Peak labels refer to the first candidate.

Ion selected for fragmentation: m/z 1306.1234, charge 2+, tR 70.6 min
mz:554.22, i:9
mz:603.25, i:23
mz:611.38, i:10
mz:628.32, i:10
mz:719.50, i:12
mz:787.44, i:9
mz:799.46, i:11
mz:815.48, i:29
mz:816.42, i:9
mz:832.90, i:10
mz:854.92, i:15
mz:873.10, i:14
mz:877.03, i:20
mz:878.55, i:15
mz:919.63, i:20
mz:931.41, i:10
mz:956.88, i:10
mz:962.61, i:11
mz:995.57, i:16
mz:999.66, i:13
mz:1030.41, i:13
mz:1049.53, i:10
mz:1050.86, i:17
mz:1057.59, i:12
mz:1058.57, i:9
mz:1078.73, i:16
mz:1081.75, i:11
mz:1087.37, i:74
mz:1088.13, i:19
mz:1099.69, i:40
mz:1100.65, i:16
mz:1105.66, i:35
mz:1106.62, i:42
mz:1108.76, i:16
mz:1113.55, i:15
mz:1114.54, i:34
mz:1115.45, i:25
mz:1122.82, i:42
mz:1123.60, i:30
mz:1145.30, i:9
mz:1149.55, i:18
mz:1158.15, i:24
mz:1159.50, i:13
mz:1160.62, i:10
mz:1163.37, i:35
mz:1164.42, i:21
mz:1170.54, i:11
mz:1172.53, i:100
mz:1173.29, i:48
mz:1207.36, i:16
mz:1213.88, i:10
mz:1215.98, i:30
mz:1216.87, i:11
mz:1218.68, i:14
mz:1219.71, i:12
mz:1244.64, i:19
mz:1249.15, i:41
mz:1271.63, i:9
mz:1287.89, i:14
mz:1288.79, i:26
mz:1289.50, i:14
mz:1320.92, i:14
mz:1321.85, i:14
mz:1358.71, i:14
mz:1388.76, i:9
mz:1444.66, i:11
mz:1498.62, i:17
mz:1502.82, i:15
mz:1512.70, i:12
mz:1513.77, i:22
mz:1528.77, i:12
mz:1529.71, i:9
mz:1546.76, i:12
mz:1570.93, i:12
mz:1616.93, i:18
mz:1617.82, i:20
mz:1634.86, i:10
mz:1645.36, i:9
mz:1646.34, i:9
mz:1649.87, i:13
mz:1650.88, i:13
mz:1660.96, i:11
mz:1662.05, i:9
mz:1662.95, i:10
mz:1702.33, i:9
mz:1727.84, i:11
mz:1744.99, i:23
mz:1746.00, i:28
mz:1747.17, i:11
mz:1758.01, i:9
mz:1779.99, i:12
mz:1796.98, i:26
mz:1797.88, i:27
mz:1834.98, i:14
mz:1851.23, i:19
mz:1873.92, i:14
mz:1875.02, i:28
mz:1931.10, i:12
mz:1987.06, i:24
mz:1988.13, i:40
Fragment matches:
| m/z | ion |
|---|---|
| 554.22 | y5+ |
| 995.57 | y9+ |
| 1512.70 | y16+ |
| 1649.87 | y17+ |
| 1796.98 | y18+ |
| 603.25 | b5+ |
| 815.48 | b7+ |
| 962.61 | b8+ |
| 1099.69 | b9+ |
| 1213.88 | b11+ |
| 1444.66 | b14+ |
| 1616.93 | b16+ |
| 1744.99 | b17+ |
| 1873.92 | b18+ |
| 1987.06 | b19+ |
| 1087.37 | b21++ |
| 1122.82 | b22++ |
| 1172.53 | b23++ |
| 1215.98 | b24++ |
| 1081.75 | b9-H2O+ |
| 1528.77 | b15-NH3+ |
| 1727.84 | b17-NH3+ |
| 816.42 | b7+ M+1 |
| 1100.65 | b9+ M+1 |
| 1529.71 | b15-NH3+ M+1 |
| 1617.82 | b16+ M+1 |
| 1650.88 | y17+ M+1 |
| 1746.00 | b17+ M+1 |
| 1797.88 | y18+ M+1 |
First choice: DKPFDLVFHGGSGSTAQEIADAVSY, 99%
Modifications: none | Elemental formula: C116H171N29O40 | Theoretical neutral mass: 2610.2238 Da | Precursor error: +3.2 ppm | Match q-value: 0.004 | Measured neutral mass: 2610.232 Da | Peptide ends: one end was not made by the enzyme | Stretches of unproven order: D1-D5, L6-V7, S12-S14, T15-A16

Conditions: Taxonomy: Cutibacterium granulosum DSM 20700. Digested with trypsin. Peptides were fragmented with CID and the spectra were recorded on Orbitrap Fusion Lumos. Fragment masses are of low resolution, good to about 0.5 m/z.